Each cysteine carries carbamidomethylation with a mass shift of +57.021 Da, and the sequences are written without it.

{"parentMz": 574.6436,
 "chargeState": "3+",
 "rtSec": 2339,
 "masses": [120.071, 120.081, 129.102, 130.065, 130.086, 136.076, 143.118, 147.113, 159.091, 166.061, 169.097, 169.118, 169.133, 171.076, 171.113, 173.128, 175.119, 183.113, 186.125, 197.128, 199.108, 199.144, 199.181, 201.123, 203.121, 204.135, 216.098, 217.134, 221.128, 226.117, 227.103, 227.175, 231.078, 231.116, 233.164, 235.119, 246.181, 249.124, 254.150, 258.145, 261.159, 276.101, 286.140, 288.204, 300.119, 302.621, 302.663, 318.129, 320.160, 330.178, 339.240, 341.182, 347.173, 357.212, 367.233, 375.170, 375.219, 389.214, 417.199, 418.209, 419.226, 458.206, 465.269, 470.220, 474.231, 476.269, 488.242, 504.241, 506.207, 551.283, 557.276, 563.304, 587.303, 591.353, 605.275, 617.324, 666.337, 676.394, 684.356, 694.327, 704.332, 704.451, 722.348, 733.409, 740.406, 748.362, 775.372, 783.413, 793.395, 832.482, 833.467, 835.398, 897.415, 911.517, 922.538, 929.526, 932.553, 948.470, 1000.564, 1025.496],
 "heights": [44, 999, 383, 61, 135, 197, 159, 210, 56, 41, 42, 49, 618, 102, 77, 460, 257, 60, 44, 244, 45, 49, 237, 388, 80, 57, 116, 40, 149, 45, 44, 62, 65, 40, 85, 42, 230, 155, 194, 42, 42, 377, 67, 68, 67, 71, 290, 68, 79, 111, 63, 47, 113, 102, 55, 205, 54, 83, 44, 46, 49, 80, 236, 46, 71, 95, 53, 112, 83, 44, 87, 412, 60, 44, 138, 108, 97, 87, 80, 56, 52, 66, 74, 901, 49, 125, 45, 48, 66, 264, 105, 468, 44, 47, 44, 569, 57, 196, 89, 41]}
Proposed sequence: SGMVVTFAPVGISTEVK
How sure: very strong, 99%
Calculated mass: 1720.9070 Da | Bond coverage: 13 of 16 | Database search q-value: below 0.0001 | Observed mass: 1720.909 Da
Fragment annotation:
- 120.081: F immonium
- 129.102: y1-H2O+
- 130.086: y1-NH3+
- 147.113: y1+
- 246.181: y2+
- 254.150: int PVG
- 258.145: int GIS
- 276.101: b3+
- 300.119: int STE-H2O
- 318.129: int STE
- 320.160: int TFA
- 330.178: y6-NH3++
- 347.173: a4+
- 357.212: y3-H2O+
- 367.233: int PVGI
- 375.170: b4+
- 375.219: y3+
- 417.199: int STEV
- 419.226: int VTFA
- 465.269: y9++
- 474.231: b5+
- 476.269: y4+
- 557.276: b6-H2O+
- 563.304: y5+
- 676.394: y6+
- 704.332: b7-H2O+
- 722.348: b7+
- 733.409: y7+
- 775.372: b8-H2O+
- 793.395: b8+
- 832.482: y8+
- 911.517: y9-H2O+
- 929.526: y9+
- 1000.564: y10+
Probable co-eluting peptide: SLISMLDVDR, 2+, precursor 574.80. Ions: y1+ 175.119, b2+ 201.123, y3+ 389.214, y4+ 504.241, y5+ 617.324, y6+ 748.362, y7+ 835.398

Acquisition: The biological source of the sample is Echinococcus multilocularis. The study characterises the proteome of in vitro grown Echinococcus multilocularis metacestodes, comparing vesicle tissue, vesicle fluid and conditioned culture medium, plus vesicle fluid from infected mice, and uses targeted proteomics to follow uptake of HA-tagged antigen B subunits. Conditions of this sample: material: metacestode vesicle tissue; method: nanoLC C18, Q Exactive, data-dependent label-free. The protease here was trypsin. How were the ions fragmented? By HCD.